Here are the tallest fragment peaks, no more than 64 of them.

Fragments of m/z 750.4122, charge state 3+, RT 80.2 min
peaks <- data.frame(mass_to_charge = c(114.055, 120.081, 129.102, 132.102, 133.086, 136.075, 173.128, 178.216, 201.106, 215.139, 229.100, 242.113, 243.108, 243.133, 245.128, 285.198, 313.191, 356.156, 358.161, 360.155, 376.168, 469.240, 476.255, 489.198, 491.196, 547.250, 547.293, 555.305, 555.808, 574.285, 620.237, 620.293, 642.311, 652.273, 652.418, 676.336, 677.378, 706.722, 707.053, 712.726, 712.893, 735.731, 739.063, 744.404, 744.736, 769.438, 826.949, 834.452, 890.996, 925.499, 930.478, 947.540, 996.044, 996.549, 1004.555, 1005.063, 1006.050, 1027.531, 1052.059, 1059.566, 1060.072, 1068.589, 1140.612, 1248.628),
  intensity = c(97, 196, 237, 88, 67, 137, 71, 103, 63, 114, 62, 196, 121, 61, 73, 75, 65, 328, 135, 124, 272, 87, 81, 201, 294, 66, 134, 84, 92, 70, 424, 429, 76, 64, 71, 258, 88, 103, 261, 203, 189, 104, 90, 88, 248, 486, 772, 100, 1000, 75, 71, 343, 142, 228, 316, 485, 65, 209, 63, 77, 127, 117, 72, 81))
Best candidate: (+42.01)-AQNLKDLAGRLPAGPRGMGTAL 99%
Molecular formula: C96H165N31O29S
Mass error: +1.7 ppm
Intensity explained: 56%
Cleavages seen: 12 of 21
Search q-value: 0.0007
Taxon: Homo sapiens
Measured neutral mass: 2248.215 Da
Stretches of unproven order: G9-R10, A13-A21
Matched peaks:
114.055,b1+
132.102,y1+
242.113,b2+
243.108,internal-QN
356.156,b3+
469.240,b4+
555.305,b10++
555.808,b10++ M+1
677.378,y14++
712.726,y21+++
712.893,y15++
744.404,precursor-H2O+++
744.736,precursor-NH3+++
769.438,y16++
826.949,y17++
890.996,y18++
930.478,y10+
947.540,y19++
996.044,y20-NH3++
996.549,y20-NH3++ M+1
1004.555,y20++
1005.063,y20++ M+1
1027.531,y11+
1059.566,b21++
1060.072,y21-NH3++
1068.589,y21++
1140.612,y12+

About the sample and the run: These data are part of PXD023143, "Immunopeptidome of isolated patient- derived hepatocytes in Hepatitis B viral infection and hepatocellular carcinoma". Source species: Homo sapiens. No digest: the peptides were measured without adding a protease. Measured on Orbitrap Fusion Lumos (HCD).